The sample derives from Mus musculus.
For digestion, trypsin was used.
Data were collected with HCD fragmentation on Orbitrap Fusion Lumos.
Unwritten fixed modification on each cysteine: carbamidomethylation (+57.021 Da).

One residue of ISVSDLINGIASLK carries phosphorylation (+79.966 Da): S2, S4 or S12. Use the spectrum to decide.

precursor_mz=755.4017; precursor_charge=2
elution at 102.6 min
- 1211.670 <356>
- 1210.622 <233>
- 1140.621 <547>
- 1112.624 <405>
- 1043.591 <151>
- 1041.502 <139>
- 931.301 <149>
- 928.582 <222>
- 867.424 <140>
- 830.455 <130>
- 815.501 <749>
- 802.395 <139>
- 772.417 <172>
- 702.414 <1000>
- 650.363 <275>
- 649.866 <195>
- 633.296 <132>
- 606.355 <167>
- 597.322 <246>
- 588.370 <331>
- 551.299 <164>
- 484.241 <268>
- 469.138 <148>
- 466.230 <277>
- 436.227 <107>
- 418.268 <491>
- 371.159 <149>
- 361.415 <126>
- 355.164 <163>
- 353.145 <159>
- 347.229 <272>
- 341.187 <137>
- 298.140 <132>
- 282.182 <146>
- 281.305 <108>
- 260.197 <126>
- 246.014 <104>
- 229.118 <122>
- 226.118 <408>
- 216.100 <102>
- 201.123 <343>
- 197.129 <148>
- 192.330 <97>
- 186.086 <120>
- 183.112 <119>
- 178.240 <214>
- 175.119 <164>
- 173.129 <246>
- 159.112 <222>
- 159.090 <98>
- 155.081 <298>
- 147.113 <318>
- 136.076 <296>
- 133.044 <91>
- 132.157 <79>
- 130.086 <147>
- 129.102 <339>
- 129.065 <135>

Looking at b2 at 201.123 and y11 at 1210.622, the match is with S4, not with S2. y4 at 418.268, y7 at 702.414 and y8 at 815.501 can be matched with the modification on S4, but not with it on S12. S4 is the modified position, so the peptide reads ISVS[+79.9663]DLINGIASLK.

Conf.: firm
Fragment assignments:
129.102	y1-H2O
130.086	y1-NH3
147.113	y1
173.129	a2
183.112	b2-H2O
201.123	b2
229.118	int DL
260.197	y2
282.182	b3-H2O
347.229	y3
418.268	y4
484.241	b5-H3PO4
588.370	y6
597.322	b6-H3PO4
606.355	y12-H3PO4 2+
649.866	y13-H3PO4 2+
650.363	y13-H3PO4 2+ isotope
702.414	y7
815.501	y8
928.582	y9
1112.624	y11-H3PO4
1210.622	y11